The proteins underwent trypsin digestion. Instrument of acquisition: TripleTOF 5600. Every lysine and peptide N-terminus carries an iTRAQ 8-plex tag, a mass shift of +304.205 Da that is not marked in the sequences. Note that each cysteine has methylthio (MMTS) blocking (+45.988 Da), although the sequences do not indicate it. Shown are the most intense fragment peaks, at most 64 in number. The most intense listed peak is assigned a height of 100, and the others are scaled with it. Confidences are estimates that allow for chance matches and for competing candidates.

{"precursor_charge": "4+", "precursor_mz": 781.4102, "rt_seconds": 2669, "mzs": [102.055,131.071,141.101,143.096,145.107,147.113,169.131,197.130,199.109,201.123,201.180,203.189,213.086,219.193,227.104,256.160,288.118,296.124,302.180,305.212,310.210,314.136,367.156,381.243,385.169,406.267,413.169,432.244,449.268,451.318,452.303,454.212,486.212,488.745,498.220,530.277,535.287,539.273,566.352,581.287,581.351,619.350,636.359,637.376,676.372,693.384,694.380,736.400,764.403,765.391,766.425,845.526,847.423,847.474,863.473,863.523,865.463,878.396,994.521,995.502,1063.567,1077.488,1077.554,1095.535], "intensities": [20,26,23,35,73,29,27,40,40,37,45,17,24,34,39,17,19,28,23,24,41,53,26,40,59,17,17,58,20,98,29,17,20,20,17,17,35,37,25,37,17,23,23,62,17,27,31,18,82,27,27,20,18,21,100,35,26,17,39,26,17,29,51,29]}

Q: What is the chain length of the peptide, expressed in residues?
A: Its length is 25 residues.

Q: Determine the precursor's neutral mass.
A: The value is 3121.612 Da, the product of (m/z − 1.00728) and 4.

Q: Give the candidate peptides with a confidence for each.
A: TETGATETVTPSEAPVLAAEPEADK (0.99)

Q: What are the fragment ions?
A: {"imm. E": 102.055, "int ETG": 288.118, "int PSE-H2O": 296.124, "tag ion": 305.212, "int PSE": 314.136, "b1": 406.267, "int PEAD": 413.169, "y5++": 432.244, "y1": 451.318, "y2": 566.352, "b3": 636.359, "y3": 637.376, "b4": 693.384, "b5": 764.403, "y4": 766.425, "y5": 863.473, "b6": 865.463, "y7": 1063.567, "b8-H2O": 1077.554, "b8": 1095.535}

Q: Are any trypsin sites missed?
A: Count: 0.

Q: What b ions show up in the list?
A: b1, b3, b4, b5, b6 and b8.

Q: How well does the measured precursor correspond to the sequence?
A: With a calculated m/z of 781.4105, the error comes to -0.4 ppm.